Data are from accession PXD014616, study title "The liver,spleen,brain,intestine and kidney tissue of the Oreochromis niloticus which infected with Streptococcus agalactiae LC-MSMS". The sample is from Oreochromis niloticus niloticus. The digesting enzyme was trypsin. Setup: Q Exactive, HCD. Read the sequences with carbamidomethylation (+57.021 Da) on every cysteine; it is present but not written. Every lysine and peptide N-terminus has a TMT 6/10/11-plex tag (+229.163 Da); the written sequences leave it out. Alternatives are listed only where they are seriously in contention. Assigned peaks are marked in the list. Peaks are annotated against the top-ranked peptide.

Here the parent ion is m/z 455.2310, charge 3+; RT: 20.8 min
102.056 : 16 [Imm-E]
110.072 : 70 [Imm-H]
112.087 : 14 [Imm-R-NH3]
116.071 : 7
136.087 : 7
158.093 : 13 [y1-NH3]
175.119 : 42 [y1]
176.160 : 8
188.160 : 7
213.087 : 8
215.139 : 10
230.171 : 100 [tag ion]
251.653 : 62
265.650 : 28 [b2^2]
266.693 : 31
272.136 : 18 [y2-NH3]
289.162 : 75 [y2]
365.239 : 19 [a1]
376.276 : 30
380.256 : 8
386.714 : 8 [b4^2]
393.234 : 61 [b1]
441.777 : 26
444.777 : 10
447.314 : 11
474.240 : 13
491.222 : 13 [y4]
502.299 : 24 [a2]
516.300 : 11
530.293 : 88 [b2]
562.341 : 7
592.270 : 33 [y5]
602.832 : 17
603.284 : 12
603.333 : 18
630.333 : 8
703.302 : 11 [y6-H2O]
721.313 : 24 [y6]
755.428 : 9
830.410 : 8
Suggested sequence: YHLETSDNR (secure)
Modifications: only the fixed ones
Elemental formula: C55[13C]4H91N16[15N]O20
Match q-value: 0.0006
Protein's organism: Oreochromis niloticus